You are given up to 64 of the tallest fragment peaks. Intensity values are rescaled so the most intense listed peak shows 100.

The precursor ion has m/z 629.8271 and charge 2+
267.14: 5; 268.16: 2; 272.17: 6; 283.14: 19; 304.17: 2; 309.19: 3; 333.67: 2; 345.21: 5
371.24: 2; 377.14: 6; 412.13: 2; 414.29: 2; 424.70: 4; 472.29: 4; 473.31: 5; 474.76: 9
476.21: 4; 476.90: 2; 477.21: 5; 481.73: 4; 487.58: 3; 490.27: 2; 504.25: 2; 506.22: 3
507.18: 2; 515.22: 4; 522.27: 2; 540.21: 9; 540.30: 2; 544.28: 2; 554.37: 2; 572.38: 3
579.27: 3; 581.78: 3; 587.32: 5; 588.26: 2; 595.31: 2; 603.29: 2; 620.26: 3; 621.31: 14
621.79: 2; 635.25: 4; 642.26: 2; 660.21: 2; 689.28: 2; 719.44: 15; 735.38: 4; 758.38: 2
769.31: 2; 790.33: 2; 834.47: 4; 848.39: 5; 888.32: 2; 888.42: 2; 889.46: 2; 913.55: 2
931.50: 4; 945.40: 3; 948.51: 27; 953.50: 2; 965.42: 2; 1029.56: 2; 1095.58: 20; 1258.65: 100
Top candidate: YFNDFVKPTK 99%
PTMs: none; Chemical formula: C61H87N13O16; Theoretical neutral mass: 1257.6394 Da; Error: +0.2 ppm; Explained intensity: 68%; Cleavages seen: 7 of 9; Protein match: Lysine--tRNA ligase (lysS, Q578R8); Order not fixed by the main ion series: P8-K10
Fragment ions:
283.14	a2
345.21	y3
377.14	internal-FND
472.29	internal-FVKP
473.31	y4
474.76	y8^2
476.21	internal-NDFV
540.21	b4
554.37	y5-18
572.38	y5
621.31	parent-17^2
719.44	y6
769.31	b6-17
834.47	y7
931.50	y8-17
948.51	y8
1095.58	y9
1258.65	parent

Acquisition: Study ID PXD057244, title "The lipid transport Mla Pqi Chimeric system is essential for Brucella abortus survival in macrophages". Sample from Brucella abortus. Peptides were generated by digestion with trypsin. The data come from timsTOF Pro.